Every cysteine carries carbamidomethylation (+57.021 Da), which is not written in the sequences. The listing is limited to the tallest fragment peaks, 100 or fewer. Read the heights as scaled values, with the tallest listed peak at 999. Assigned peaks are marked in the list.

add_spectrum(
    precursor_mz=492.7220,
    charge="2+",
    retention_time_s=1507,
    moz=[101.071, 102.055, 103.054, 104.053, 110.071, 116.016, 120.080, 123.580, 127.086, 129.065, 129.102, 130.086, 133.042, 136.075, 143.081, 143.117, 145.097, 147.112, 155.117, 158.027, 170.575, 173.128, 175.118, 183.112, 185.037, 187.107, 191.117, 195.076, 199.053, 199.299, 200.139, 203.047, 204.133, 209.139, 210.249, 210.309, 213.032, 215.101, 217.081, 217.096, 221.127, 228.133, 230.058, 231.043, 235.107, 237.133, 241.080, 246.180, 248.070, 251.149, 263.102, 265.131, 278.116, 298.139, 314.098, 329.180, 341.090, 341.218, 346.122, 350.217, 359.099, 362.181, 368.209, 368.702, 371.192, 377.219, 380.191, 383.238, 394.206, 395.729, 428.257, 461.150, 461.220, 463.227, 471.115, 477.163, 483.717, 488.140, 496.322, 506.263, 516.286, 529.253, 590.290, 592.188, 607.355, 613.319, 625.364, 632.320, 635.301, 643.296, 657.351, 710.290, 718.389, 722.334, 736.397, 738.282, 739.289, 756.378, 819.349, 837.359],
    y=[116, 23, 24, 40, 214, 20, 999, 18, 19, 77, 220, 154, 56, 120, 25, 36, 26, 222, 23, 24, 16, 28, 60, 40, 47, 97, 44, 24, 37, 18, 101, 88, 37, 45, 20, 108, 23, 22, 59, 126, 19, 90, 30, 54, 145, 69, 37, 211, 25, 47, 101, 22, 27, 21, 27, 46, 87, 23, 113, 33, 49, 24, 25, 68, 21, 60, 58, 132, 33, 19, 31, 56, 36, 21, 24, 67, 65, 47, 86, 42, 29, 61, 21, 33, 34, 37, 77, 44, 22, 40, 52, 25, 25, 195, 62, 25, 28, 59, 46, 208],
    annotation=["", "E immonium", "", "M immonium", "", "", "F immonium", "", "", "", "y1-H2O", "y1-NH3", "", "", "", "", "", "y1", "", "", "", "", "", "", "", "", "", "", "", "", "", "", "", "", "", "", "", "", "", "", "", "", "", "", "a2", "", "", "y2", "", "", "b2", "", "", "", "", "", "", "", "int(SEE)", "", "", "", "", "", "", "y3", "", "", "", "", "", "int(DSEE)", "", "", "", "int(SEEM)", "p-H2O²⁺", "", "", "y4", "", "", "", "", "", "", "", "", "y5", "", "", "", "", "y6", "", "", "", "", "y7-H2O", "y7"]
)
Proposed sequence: FDSEEMVK (0.99)
Mods: none
Molecular formula: C42H65N9O16S
Theoretical neutral mass: 983.4270 Da
Mass error: +2.5 ppm
Matched intensity: 44%
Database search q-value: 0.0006
Protein match: Branched-chain-amino-acid aminotransferase (LOC116306378, A0A6P8J2J0)
Position in protein: 35-42

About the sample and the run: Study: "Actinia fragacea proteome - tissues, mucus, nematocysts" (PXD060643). The origin of the sample is Actinia fragacea. Sample conditions: extract: SDT buffer protein extract, trypsin digest. The proteins were cleaved with trypsin. Recorded on Q Exactive HF.